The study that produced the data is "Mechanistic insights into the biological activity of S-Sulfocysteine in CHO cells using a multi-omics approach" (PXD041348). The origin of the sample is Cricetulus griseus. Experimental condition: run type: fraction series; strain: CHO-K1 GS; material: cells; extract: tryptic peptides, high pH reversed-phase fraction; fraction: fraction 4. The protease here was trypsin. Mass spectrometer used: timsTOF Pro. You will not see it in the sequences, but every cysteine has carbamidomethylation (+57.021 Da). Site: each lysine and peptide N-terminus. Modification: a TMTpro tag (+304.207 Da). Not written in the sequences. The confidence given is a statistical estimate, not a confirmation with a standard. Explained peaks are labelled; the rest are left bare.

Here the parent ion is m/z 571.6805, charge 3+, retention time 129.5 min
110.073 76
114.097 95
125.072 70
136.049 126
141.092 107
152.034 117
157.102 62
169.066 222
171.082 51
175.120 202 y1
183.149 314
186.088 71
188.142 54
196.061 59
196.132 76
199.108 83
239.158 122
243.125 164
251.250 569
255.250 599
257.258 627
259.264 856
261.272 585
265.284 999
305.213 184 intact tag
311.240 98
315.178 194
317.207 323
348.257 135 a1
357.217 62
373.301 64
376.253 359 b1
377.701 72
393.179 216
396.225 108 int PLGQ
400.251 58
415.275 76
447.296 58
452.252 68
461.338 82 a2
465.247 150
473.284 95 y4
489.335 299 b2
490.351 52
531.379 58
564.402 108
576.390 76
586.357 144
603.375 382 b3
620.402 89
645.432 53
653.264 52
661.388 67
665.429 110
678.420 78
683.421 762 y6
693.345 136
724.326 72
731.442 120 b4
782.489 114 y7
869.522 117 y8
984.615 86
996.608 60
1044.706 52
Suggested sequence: ALNQLSVPLGQLR
Est. probability: 99%
Share of listed intensity explained: 25%; Bonds covered: 9 of 12; Neutral mass: 1712.020 Da; Stretches of unproven order: P8-L9, G10-L12